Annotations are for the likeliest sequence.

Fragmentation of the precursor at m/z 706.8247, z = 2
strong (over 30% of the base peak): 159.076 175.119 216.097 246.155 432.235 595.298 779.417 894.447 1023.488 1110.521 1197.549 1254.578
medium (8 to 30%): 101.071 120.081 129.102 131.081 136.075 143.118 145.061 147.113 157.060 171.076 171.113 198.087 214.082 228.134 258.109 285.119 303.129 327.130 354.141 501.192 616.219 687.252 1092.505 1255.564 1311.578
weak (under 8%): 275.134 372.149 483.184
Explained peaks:
mz,ion
131.081,a2
136.075,immonium Y
145.061,internal GS
159.076,b2
175.119,y1
198.087,b3-H2O
216.097,b3
246.155,y2
275.134,a4
285.119,b4-H2O
303.129,b4
372.149,b5-H2O
432.235,y3
501.192,b6-H2O
595.298,y4
616.219,b7-H2O
687.252,b8-H2O
779.417,y6
894.447,y7
1023.488,y8
1092.505,y9-H2O
1110.521,y9
1197.549,y10
1254.578,y11
Putative peptide: TGGSSEDALYWAR
Estimated confidence: 99%
Lower-ranked matches: none found
PTMs: none; Chemical formula: C61H89N17O22; Calculated monoisotopic mass: 1411.6368 Da; Intensity explained: 84%; Bonds covered: 10 of 12; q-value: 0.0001; From protein: Phenylalanine ammonia-lyase (AXG93_2839s1120, A0A176VEK9); Protein's organism: Marchantia polymorpha; Stretches of unproven order: T1-G2, A8-L9

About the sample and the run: This sample is of Marchantia polymorpha origin. The peptides result from digestion with trypsin. How were the spectra acquired? On Q Exactive Plus, using HCD.